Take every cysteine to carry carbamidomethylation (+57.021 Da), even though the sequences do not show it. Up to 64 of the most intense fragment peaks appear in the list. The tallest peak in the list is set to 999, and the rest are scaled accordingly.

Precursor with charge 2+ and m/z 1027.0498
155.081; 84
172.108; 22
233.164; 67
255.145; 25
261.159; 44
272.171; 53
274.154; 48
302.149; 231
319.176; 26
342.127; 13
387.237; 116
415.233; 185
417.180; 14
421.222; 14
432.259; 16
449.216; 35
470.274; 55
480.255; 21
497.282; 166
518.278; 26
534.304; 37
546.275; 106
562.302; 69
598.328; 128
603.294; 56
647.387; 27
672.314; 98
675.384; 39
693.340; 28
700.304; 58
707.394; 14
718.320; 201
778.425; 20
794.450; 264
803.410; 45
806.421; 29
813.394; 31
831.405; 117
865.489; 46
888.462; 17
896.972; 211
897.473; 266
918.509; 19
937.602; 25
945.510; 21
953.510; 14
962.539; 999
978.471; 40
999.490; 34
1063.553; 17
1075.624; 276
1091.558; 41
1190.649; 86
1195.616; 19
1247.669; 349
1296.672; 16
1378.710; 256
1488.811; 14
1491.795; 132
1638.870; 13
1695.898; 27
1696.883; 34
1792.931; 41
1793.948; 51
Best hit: FLPGFLMGDLPAPVTPQPR
Match confidence: very strong, 99%
Monoisotopic mass: 2052.0867 Da | Precursor error: -0.8 ppm | Explained intensity: 82% | Cleavages seen: 15 of 18 | Source protein: Nucleoporin NUP35 (NUP35, Q8NFH5) | Position in protein: 34-52 | Neutral mass: 2052.085 Da | Order taken from the database: P13-V14, P16-Q17, P18-R19
Peak identities: 155.081: internal PG, 233.164: a2+, 255.145: y2-NH3+, 261.159: b2+, 272.171: y2+, 302.149: internal PGF, 387.237: a4+, 415.233: b4+, 417.180: internal LMGD, 480.255: y4-NH3+, 497.282: y4+, 534.304: a5+, 546.275: internal PGFLM, 562.302: b5+, 598.328: y5+, 603.294: internal PGFLMG, 647.387: a6+, 675.384: b6+, 778.425: a7+, 794.450: y7+, 806.421: b7+, 865.489: y8+, 888.462: y17-NH3++, 896.972: y17++, 897.473: y17++ M+1, 945.510: y9-NH3+, 953.510: y18++, 962.539: y9+, 978.471: b9+, 1075.624: y10+, 1091.558: b10+, 1190.649: y11+, 1247.669: y12+, 1378.710: y13+, 1491.795: y14+, 1638.870: y15+, 1695.898: y16+, 1792.931: y17+, 1793.948: y17+ M+1

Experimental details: organism=Homo sapiens. Fragmentation used: HCD.